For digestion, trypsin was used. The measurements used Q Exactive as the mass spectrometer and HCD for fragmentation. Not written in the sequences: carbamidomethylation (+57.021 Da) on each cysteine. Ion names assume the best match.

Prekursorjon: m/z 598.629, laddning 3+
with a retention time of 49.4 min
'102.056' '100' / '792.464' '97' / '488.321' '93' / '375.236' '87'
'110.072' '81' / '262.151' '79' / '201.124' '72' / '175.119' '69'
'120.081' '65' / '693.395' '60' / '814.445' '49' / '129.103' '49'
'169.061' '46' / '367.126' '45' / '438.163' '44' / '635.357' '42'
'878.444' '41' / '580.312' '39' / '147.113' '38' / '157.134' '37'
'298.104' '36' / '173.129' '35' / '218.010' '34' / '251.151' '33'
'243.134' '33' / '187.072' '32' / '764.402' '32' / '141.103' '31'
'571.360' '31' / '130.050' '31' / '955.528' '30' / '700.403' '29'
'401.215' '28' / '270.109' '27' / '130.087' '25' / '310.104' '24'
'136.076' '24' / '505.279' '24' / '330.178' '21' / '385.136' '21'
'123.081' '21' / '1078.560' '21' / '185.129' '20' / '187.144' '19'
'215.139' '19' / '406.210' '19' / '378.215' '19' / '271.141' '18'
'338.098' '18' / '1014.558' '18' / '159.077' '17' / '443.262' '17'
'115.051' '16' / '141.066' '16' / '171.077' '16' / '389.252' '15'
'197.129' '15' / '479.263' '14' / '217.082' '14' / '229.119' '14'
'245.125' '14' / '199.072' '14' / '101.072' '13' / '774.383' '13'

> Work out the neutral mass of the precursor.
1792.865 Da. Working: subtract the proton mass 1.00728 from the m/z, then multiply by 3.

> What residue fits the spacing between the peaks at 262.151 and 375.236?
Delta = 113.085; match: leucine or isoleucine (L/I) (residue mass 113.084).

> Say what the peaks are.
* 175.119 = y(1) +R
* 262.151 = y(2) +S
* 375.236 = y(3) +L
* 488.321 = y(4) +L
* 635.357 = y(5) +M[Oxidation]
* 764.402 = y(6) +E
* 878.444 = y(7) +N
* 1078.560 = y(9) +SI
* 187.072 = b(2) +EG
* 245.125 = y(2)-NH3
* 571.360 = y(5)-CH4SO
* 700.403 = y(6)-CH4SO
* 814.445 = y(7)-CH4SO
* 1014.558 = y(9)-CH4SO
* 169.061 = b(2)-H2O
* 298.104 = b(3)-H2O
* 385.136 = b(4)-H2O
* 102.056 = a(1)
* 159.077 = a(2)
* 401.215 = internal-SAK[GG]
* 443.262 = internal-K[GG]SI

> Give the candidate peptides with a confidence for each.
EGESAK[GG]SINEM[Oxidation]LLSR (near certain, 99%)

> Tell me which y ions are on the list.
y1, y2, y3, y4, y5, y6, y7 and y9.